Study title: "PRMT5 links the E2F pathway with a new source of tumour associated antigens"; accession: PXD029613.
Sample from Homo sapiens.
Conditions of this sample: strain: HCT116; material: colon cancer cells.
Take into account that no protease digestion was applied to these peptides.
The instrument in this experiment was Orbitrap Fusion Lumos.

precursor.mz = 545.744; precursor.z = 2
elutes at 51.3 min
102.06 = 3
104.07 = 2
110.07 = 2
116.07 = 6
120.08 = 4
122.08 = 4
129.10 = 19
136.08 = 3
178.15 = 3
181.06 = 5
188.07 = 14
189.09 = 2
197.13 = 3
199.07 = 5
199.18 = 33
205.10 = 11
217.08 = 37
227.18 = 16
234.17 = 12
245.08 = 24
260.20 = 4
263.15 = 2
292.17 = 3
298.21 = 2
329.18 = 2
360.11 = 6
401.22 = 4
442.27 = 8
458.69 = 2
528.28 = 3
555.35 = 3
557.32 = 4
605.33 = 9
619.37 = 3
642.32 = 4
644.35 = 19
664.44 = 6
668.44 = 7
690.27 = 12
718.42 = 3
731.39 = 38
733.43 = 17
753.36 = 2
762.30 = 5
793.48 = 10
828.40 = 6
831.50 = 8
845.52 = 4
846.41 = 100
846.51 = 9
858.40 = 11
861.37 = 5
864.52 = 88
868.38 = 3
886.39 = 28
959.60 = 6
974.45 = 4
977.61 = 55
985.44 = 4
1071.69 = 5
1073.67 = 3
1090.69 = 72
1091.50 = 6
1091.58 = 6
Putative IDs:
1. DEDSSRPVW, probability 99%
Modifications: none; Chemical formula: C46H67N13O18; Intensity explained: 38%; Cleavages seen: 6 of 8; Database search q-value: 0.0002; Protein match: Fatty acid synthase (FASN, P49327); Protein positions: 1434-1442; Precursor neutral mass: 1089.473 Da; Order not fixed by the main ion series: D1-E2, P7-V8
Fragment annotation:
- 102.06: imm E
- 205.10: y1
- 217.08: a2
- 245.08: b2
- 360.11: b3
- 401.22: y3
- 557.32: y4
- 644.35: y5
- 690.27: b6
- 731.39: y6
- 828.40: y7-H2O
- 846.41: y7
- 858.40: a8
- 868.38: b8-H2O
- 886.39: b8
Apparently also in the isolation window: LLAEKIYKI, charge 2, m/z 545.85; its peaks: b2 227.18, y2 260.20, b3 298.21, b5 555.35, y5 664.44, b6 668.44, y6 793.48, b7 831.50, y7 864.52, b8 959.60, y8 977.61